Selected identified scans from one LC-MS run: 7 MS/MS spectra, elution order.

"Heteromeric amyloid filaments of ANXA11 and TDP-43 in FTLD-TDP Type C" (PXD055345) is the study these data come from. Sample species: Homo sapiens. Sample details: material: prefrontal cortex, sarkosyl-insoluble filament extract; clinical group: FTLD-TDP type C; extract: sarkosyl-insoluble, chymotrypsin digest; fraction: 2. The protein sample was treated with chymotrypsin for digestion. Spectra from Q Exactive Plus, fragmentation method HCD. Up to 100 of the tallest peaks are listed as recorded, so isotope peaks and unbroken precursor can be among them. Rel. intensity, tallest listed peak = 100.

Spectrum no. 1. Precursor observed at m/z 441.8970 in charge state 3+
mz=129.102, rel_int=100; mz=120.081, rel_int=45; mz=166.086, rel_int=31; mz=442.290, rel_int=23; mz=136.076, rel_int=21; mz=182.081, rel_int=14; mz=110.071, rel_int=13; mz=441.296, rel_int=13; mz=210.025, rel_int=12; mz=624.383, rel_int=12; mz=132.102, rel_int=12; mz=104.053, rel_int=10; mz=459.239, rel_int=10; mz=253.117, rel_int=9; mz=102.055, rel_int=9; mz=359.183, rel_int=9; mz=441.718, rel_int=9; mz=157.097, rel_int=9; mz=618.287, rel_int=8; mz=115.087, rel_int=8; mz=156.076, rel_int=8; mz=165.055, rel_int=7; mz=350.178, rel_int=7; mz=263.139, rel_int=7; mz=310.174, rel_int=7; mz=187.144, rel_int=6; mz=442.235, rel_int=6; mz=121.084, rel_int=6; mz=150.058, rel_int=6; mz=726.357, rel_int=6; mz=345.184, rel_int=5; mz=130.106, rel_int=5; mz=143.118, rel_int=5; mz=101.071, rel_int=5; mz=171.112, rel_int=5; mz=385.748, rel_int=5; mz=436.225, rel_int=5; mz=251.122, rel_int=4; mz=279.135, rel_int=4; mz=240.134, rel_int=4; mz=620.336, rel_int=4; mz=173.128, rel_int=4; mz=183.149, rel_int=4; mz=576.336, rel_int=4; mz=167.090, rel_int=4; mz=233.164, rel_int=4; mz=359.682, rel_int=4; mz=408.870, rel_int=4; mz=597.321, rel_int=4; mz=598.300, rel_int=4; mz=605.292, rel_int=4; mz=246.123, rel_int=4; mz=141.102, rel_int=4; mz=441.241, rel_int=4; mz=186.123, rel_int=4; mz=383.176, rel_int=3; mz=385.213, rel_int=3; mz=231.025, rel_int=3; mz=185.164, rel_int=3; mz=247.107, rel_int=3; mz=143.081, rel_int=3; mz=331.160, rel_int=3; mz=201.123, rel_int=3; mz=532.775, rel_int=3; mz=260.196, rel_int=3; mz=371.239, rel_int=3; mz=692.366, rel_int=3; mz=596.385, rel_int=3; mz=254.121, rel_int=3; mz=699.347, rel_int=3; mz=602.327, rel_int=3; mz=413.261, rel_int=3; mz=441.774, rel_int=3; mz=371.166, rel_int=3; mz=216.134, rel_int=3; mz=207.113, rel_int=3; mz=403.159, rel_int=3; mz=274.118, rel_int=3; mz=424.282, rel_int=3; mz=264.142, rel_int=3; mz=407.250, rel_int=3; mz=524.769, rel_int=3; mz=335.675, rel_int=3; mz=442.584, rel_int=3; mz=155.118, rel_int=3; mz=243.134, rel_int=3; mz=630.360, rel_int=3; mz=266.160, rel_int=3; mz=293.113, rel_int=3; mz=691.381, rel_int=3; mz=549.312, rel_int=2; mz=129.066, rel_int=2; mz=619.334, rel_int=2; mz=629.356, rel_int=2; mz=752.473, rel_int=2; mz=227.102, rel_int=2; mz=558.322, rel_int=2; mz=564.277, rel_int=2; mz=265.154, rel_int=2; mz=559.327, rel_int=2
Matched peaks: 102.055 = E immonium | 104.053 = M immonium | 120.081 = F immonium | 121.084 = F immonium isotope | 150.058 = y1 | 436.225 = prec-NH3+++ | 459.239 = y8++ | 532.775 = y9++ | 598.300 = y10++ | 691.381 = y6
ID: KMFPEVKEKGM
Chance of being right: 0.95
Mods: none
Bond coverage: 5 of 10
Residues the ladder does not order: P4-E5, V6-G10

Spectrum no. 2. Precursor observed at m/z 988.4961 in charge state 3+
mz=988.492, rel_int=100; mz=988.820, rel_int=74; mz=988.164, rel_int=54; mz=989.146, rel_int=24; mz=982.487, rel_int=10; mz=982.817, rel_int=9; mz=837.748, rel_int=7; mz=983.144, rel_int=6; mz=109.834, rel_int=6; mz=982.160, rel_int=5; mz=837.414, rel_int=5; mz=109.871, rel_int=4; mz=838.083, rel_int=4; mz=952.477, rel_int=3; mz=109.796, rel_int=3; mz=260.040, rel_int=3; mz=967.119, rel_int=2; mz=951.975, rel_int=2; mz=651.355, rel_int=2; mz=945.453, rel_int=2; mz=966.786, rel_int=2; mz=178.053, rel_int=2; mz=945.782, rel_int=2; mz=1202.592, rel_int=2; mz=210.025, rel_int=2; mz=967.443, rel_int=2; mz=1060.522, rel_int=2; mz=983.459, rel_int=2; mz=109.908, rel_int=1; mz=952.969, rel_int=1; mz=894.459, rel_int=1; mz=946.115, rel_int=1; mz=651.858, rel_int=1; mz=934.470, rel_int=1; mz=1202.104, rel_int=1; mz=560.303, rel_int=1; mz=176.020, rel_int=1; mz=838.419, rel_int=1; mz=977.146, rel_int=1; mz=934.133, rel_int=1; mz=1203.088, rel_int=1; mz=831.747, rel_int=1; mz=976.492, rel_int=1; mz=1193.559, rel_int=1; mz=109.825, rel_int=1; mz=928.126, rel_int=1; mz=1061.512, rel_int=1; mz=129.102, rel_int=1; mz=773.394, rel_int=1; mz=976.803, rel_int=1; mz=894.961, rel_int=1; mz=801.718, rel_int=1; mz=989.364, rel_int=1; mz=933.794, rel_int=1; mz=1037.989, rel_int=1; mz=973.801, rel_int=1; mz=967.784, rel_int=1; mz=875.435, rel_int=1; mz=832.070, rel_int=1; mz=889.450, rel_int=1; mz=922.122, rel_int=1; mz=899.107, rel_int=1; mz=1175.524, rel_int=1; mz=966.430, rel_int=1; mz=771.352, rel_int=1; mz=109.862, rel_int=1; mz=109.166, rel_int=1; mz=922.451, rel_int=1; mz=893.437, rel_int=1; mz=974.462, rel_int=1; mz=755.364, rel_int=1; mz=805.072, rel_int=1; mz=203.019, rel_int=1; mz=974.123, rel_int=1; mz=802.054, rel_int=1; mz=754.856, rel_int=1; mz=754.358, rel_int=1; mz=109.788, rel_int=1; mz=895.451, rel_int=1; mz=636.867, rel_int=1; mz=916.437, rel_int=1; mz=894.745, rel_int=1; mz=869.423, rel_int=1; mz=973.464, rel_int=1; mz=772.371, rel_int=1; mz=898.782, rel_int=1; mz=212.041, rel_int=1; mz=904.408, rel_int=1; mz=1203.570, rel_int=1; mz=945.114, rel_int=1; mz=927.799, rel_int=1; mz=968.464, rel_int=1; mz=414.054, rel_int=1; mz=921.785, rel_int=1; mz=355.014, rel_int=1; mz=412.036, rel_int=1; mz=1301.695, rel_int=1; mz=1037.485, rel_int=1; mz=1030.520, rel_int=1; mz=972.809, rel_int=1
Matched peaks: 560.303 = b5 | 773.394 = b13++ | 889.450 = b8 | 894.459 = b15++ | 894.961 = b15++ isotope | 904.408 = y8 | 916.437 = y23+++ | 945.453 = y24+++ | 945.782 = y24+++ isotope | 946.115 = y24+++ 2nd isotope | 951.975 = b16++ | 952.477 = b16++ isotope | 982.160 = prec-H2O+++ | 982.487 = prec-H2O+++ isotope | 982.817 = prec-H2O+++ 2nd isotope | 983.144 = prec-H2O+++ 3rd isotope | 1037.485 = y17++ | 1037.989 = y17++ isotope | 1060.522 = y9 | 1175.524 = y10 | 1193.559 = y20-NH3++ | 1202.104 = y20++
ID: KSTKDSLERQRSELEDRHQADIASY selected as M+1
Chance of being right: 0.90
Mods: none
Bond coverage: 8 of 24
Residues the ladder does not order: T3-D5, S6-E8, R9-E13, L14-E15, H18-Y25

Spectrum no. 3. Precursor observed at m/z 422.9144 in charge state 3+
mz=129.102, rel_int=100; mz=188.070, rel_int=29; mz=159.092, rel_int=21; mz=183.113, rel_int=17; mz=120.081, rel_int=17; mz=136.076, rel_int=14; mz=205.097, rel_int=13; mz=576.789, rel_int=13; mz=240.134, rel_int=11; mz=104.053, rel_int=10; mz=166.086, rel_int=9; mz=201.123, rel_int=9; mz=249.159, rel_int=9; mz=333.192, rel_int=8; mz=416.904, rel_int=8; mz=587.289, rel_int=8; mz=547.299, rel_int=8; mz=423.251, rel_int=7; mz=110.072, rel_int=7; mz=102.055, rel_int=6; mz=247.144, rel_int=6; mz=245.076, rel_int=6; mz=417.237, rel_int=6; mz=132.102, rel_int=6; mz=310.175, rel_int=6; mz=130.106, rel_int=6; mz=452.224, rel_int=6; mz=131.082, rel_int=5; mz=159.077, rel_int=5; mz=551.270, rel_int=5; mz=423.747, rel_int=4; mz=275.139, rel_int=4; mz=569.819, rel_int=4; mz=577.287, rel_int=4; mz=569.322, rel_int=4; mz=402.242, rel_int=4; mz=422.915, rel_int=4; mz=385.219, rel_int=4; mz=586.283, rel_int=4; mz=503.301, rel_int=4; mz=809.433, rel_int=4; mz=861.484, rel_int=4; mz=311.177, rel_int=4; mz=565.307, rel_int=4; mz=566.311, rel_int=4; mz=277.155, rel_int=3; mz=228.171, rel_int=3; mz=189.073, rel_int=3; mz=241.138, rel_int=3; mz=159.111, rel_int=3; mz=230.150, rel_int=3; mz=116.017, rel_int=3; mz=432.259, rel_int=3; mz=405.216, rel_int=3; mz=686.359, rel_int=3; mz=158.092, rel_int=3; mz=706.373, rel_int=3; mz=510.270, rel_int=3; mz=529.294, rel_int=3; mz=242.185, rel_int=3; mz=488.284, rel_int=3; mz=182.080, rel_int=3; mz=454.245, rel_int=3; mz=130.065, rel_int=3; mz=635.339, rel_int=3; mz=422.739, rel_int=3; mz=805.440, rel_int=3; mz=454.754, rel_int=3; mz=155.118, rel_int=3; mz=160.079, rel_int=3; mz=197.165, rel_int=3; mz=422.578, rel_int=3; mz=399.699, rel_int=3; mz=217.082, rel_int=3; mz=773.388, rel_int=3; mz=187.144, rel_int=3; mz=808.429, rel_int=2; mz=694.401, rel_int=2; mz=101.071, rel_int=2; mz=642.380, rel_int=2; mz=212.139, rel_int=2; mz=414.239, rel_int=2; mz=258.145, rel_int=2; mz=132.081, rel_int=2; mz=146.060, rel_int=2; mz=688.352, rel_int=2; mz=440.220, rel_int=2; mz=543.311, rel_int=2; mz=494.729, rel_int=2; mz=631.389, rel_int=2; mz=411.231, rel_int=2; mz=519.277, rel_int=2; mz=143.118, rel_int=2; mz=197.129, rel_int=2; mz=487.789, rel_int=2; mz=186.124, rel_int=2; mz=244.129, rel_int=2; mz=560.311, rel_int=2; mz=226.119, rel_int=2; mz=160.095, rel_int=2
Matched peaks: 102.055 = E immonium | 136.076 = Y immonium | 159.092 = W immonium | 160.095 = W immonium isotope | 205.097 = y1 | 275.139 = b2-NH3 | 333.192 = y2 | 416.904 = prec-NH3+++ | 417.237 = prec-NH3+++ isotope | 422.578 = prec+++ | 422.915 = prec+++ isotope | 432.259 = y3 | 487.789 = y8++ | 488.284 = b4-H2O | 503.301 = y4 | 560.311 = y9-H2O++ | 569.322 = y9++ | 569.819 = y9++ isotope | 631.389 = y5 | 635.339 = b5 | 861.484 = y7
ID: KYLTEKAVKW selected as M+1
Chance of being right: 0.99
Mods: none
Bond coverage: 8 of 9
Residues the ladder does not order: T4-E5

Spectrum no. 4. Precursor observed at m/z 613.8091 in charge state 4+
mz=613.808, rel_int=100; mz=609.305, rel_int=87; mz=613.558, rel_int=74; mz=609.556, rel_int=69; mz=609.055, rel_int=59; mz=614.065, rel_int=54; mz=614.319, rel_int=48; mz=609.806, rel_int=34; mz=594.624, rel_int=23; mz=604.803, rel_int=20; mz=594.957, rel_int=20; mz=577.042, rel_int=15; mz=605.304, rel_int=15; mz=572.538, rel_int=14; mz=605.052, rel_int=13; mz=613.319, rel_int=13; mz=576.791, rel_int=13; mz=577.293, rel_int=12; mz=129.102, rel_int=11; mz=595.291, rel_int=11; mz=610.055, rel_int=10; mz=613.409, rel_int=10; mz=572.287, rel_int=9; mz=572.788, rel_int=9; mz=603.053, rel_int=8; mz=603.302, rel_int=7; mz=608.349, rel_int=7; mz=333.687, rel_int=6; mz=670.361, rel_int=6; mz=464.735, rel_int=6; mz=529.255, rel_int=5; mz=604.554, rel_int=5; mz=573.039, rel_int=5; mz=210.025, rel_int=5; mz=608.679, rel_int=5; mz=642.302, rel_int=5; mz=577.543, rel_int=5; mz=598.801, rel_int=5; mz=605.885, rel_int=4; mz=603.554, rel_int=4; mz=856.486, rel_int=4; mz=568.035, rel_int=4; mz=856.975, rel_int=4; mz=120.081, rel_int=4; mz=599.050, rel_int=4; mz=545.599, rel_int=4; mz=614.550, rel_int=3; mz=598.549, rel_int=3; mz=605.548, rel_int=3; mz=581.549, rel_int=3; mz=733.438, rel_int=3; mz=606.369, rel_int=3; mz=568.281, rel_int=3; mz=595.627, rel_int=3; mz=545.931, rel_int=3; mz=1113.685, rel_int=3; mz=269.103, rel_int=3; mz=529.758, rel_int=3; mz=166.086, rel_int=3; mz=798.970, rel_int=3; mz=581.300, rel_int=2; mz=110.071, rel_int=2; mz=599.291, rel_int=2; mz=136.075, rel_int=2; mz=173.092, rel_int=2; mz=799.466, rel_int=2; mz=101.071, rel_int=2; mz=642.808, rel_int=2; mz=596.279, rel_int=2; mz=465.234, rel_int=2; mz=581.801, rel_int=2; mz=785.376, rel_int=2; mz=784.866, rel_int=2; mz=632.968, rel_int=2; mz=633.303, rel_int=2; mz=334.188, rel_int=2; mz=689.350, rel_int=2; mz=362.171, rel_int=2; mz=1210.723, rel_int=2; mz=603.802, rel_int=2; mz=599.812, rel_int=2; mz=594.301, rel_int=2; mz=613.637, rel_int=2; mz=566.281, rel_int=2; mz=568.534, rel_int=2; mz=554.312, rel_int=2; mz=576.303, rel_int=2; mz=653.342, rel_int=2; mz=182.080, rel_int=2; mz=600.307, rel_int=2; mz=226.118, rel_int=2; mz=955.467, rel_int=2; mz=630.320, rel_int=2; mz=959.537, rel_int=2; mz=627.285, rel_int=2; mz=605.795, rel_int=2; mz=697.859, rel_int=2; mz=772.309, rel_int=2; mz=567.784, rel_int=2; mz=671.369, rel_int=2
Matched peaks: 120.081 = F immonium | 166.086 = y1 | 333.687 = y5++ | 334.188 = y5++ isotope | 464.735 = y7++ | 465.234 = y7++ isotope | 529.255 = y8++ | 529.758 = y8++ isotope | 576.303 = b10-NH3++ | 581.300 = y19++++ | 581.549 = y19++++ isotope | 581.801 = y19++++ 2nd isotope | 594.624 = y15+++ | 594.957 = y15+++ isotope | 595.291 = y15+++ 2nd isotope | 595.627 = y15+++ 3rd isotope | 609.055 = prec-H2O++++ | 609.305 = prec-NH3++++ | 609.556 = prec-NH3++++ isotope | 609.806 = prec-NH3++++ 2nd isotope | 610.055 = prec-NH3++++ 3rd isotope | 613.558 = prec++++ | 613.808 = prec++++ isotope | 614.065 = prec++++ 2nd isotope | 614.319 = prec++++ 3rd isotope | 632.968 = y16+++ | 633.303 = y16+++ isotope | 642.302 = y10++ | 642.808 = y10++ isotope | 653.342 = b5-NH3 | 670.361 = b5 | 671.369 = b5 isotope | 689.350 = b12-NH3++ | 697.859 = b12++ | 784.866 = y13++
ID: ERLRDGRGVEPEEFDRTSRF selected as M+1
Chance of being right: 0.99
Mods: none
Bond coverage: 9 of 19
Residues the ladder does not order: R2-R4, G6-R7, G8-E10, P11-E12, F14-D15, R16-R19

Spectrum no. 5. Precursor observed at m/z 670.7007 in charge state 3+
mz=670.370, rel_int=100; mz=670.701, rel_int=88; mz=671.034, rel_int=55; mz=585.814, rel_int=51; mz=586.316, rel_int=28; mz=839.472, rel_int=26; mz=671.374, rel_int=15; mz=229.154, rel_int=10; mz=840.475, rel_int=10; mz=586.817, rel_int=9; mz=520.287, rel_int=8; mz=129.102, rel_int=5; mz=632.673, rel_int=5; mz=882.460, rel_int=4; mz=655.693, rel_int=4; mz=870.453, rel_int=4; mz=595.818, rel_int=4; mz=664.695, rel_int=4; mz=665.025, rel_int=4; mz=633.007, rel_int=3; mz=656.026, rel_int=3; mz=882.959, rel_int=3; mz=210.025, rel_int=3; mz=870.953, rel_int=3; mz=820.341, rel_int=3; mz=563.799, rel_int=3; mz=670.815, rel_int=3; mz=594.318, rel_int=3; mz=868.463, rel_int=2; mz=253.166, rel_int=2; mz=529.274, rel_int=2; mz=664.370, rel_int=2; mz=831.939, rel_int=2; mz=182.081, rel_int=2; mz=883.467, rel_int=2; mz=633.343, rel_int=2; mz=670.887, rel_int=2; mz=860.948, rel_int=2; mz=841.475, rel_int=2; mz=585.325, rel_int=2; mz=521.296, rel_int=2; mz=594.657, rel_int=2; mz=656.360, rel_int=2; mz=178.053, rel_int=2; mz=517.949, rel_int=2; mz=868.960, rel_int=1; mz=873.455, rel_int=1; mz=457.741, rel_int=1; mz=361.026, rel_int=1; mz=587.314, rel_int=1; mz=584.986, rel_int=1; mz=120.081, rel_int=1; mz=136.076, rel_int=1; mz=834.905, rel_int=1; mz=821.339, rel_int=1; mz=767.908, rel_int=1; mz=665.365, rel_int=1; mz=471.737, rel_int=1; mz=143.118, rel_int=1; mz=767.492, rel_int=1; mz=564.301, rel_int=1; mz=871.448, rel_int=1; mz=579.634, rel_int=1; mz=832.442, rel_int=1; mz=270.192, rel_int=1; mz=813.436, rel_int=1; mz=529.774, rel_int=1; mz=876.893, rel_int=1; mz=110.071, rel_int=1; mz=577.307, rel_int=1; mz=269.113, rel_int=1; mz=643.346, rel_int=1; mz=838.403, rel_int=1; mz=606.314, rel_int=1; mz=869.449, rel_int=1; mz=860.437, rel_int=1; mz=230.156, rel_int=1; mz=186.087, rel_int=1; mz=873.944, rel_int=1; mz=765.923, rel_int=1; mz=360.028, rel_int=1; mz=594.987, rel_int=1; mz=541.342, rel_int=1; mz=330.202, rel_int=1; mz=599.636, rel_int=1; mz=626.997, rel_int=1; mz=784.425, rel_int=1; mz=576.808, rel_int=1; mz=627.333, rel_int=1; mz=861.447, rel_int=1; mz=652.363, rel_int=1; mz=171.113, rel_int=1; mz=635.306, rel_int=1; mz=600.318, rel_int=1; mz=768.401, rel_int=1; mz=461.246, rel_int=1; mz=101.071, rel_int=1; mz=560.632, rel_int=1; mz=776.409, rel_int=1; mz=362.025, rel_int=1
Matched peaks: 101.071 = Q immonium | 229.154 = y2 | 230.156 = y2 isotope | 253.166 = b2-NH3 | 270.192 = b2 | 330.202 = y3 | 576.808 = y10-H2O++ | 577.307 = y10-H2O++ isotope | 585.814 = y10++ | 586.316 = y10++ isotope | 586.817 = y10++ 2nd isotope | 587.314 = y10++ 3rd isotope | 632.673 = y17+++ | 633.007 = y17+++ isotope | 633.343 = y17+++ 2nd isotope | 664.695 = prec-NH3+++ | 665.025 = prec-NH3+++ isotope | 665.365 = prec-NH3+++ 2nd isotope | 670.370 = prec+++ | 670.701 = prec+++ isotope | 671.034 = prec+++ 2nd isotope | 671.374 = prec+++ 3rd isotope | 767.908 = b14-NH3++ | 813.436 = y15++ | 831.939 = b15-NH3++ | 832.442 = b15-NH3++ isotope | 839.472 = b8 | 840.475 = b8 isotope | 841.475 = b8 2nd isotope | 870.453 = y16++ | 870.953 = y16++ isotope | 871.448 = y16++ 2nd isotope | 882.460 = b16-NH3++ | 882.959 = b16-NH3++ isotope | 883.467 = b16-NH3++ 2nd isotope
ID: LRNGALVDARAREEQTPL selected as M+1
Chance of being right: 0.90
Mods: none
Bond coverage: 6 of 17
Residues the ladder does not order: G4-D8, A9-Q15, P17-L18

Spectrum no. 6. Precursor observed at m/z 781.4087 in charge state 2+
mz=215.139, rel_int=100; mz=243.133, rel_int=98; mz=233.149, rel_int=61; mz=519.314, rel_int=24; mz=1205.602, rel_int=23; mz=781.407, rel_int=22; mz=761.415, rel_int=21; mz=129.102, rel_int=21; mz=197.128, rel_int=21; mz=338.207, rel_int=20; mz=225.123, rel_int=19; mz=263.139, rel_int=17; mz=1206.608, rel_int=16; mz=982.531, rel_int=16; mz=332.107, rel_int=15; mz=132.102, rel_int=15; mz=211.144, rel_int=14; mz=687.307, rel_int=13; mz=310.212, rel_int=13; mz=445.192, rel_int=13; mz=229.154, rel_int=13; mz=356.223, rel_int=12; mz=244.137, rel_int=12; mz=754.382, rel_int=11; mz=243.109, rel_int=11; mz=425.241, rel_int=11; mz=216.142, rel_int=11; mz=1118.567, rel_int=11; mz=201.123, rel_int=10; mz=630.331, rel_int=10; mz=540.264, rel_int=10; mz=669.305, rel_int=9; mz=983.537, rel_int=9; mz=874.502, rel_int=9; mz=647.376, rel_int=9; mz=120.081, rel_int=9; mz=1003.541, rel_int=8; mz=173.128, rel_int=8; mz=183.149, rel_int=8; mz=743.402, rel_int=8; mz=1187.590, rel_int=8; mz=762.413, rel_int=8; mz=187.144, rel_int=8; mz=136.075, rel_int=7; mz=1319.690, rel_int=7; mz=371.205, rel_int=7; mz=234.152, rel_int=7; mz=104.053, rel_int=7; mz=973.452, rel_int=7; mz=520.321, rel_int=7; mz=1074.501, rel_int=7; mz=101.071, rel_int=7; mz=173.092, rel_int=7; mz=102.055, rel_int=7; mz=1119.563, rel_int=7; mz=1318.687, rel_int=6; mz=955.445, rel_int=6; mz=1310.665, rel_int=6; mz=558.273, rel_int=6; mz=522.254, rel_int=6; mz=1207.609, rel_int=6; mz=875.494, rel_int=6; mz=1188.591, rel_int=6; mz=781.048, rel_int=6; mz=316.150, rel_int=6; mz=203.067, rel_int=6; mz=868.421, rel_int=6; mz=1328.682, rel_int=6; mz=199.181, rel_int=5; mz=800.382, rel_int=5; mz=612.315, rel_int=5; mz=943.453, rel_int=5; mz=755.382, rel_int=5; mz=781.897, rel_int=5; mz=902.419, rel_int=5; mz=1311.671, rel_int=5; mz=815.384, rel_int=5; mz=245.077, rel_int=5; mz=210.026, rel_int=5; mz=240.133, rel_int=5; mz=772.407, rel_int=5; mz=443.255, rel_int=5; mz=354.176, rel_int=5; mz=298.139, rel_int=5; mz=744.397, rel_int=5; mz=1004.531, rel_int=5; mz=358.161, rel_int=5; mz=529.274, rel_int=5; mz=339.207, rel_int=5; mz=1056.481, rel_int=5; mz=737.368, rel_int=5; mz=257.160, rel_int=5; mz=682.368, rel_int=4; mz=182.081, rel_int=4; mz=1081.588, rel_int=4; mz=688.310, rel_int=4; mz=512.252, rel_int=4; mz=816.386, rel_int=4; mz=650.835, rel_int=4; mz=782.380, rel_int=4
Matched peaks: 101.071 = Q immonium | 102.055 = a1 | 132.102 = y1 | 173.092 = AT internal | 173.128 = LS-CO internal | 201.123 = LS internal | 203.067 = SD internal | 215.139 = a2 | 216.142 = a2 isotope | 225.123 = b2-H2O | 233.149 = y2 | 234.152 = y2 isotope | 243.109 = NQ internal | 243.133 = b2 | 244.137 = b2 isotope | 245.077 = DE internal | 257.160 = QK internal | 298.139 = LSD-H2O internal | 316.150 = LSD internal | 332.107 = SDE internal | 338.207 = b3-H2O | 356.223 = b3 | 358.161 = DEL internal | 371.205 = NQK internal | 425.241 = b4-H2O | 443.255 = b4 | 445.192 = LSDE internal | 519.314 = y5 | 520.321 = y5 isotope | 540.264 = b5-H2O | 558.273 = b5 | 647.376 = y6 | 650.835 = y12-H2O++ | 669.305 = b6-H2O | 743.402 = y7-H2O | 744.397 = y7-NH3 | 761.415 = y7 | 762.413 = y7 isotope | 772.407 = prec-NH3++ | 874.502 = y8 | 1003.541 = y9 | 1118.567 = y10 | 1119.563 = y10 isotope | 1187.590 = y11-H2O | 1188.591 = y11-H2O isotope | 1205.602 = y11 | 1206.608 = y11 isotope | 1207.609 = y11 2nd isotope | 1310.665 = b12-H2O | 1311.671 = b12-H2O isotope | 1318.687 = y12 | 1319.690 = y12 isotope | 1328.682 = b12
ID: ELLSDELNQKSATL selected as M+1
Chance of being right: 0.99
Mods: none
Bond coverage: 10 of 13
Residues the ladder does not order: E1-L2, K10-A12

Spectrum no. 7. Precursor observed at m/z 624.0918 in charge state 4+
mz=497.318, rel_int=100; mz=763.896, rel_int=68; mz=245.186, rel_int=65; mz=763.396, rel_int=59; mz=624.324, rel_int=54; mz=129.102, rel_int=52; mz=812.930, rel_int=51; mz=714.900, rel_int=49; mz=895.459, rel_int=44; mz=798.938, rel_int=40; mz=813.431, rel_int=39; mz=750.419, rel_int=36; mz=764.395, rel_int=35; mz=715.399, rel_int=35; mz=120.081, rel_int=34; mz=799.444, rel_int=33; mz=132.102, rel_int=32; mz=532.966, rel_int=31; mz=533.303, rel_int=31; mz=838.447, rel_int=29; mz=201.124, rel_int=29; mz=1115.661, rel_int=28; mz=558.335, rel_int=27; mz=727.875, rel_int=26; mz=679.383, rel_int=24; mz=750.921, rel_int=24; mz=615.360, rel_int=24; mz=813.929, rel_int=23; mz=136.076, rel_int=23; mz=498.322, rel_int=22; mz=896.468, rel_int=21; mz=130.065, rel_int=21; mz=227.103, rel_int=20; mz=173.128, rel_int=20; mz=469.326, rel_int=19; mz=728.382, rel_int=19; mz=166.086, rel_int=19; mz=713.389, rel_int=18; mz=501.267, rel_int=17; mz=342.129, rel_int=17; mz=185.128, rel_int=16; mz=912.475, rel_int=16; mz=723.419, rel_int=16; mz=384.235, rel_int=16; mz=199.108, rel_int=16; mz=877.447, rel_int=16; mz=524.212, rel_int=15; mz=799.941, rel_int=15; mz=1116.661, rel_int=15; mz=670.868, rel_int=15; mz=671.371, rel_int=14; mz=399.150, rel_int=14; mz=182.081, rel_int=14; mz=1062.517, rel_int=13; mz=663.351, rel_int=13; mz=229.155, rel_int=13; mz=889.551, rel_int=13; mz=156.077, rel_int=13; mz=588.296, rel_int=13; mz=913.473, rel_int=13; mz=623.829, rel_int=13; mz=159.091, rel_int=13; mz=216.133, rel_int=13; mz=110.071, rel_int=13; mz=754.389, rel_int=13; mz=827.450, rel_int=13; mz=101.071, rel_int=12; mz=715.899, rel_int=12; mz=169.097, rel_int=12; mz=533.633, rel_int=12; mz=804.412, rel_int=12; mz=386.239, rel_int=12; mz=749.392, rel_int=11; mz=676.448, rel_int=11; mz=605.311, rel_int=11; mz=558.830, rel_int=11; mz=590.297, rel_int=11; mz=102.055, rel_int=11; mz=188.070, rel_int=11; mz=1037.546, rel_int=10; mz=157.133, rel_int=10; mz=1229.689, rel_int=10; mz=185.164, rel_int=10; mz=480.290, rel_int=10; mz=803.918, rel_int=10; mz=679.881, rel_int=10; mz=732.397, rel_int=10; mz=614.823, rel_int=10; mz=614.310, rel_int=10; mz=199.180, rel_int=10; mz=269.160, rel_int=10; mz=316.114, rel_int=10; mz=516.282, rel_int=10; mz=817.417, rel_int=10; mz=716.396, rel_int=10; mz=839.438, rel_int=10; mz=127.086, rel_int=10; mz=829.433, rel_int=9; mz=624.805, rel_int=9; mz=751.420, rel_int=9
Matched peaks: 101.071 = a1 | 102.055 = E immonium | 120.081 = F immonium | 166.086 = y1 | 342.129 = PED internal | 384.235 = b3 | 399.150 = PEDG internal | 469.326 = a4 | 480.290 = b4-NH3 | 497.318 = b4 | 498.322 = b4 isotope | 532.966 = y14+++ | 533.303 = y14+++ isotope | 533.633 = y14+++ 2nd isotope | 558.335 = y9++ | 615.360 = y10++ | 670.868 = y11-NH3++ | 671.371 = y11-NH3++ isotope | 676.448 = y5 | 679.383 = y11++ | 679.881 = y11++ isotope | 714.900 = y12++ | 715.399 = y12++ isotope | 715.899 = y12++ 2nd isotope | 716.396 = y12++ 3rd isotope | 723.419 = b6 | 750.419 = y13++ | 750.921 = y13++ isotope | 751.420 = y13++ 2nd isotope | 798.938 = y14++ | 799.444 = y14++ isotope | 799.941 = y14++ 2nd isotope | 827.450 = y15++ | 838.447 = b7 | 877.447 = b8-H2O | 889.551 = y7 | 895.459 = b8 | 896.468 = b8 isotope | 1115.661 = y9 | 1116.661 = y9 isotope | 1229.689 = y10
ID: QRVIPEDGPAAQNPENVKRLLF selected as M+2
Chance of being right: 0.99
Mods: none
Bond coverage: 13 of 21
Residues the ladder does not order: Q1-V3, P5-E6, P14-E15, N16-V17, K18-L21